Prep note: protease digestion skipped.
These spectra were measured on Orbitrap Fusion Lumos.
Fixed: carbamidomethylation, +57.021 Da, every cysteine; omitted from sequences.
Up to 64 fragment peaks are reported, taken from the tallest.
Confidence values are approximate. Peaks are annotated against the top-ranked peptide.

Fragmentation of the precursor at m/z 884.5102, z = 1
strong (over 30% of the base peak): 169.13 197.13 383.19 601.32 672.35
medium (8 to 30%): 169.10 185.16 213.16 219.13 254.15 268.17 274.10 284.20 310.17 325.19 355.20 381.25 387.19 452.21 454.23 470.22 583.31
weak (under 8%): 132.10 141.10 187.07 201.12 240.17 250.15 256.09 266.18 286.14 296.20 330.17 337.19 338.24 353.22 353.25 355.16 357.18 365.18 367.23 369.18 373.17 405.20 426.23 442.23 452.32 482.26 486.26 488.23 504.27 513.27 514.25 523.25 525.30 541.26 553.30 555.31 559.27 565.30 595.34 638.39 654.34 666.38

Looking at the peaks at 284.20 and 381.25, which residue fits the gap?
The step is 97.05; proline (P) has residue mass 97.05 and matches it.

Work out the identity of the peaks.
y1 132.10, y2 219.13, y4 405.20, y5 504.27, y6 601.32, y7 672.35, b2 213.16, b3 284.20, b4 381.25, b7 666.38, y2-H2O 201.12, y3-H2O 330.17, y4-H2O 387.19, y5-H2O 486.26, y6-H2O 583.31, y7-H2O 654.34, a2 185.16, a4 353.25, a7 638.39, internal-PVG 254.15, internal-GES-H2O 256.09, internal-APV 268.17, internal-GES 274.10, internal-VGE 286.14, internal-APVG 325.19, internal-VGES 373.17, internal-PVGE 383.19, internal-PVGES 470.22

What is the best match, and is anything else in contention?
* VIAPVGESL (0.99)

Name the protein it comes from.
DnaJ homolog subfamily C member 15 (DNAJC15, Q9Y5T4, Homo sapiens), residues 6 to 14.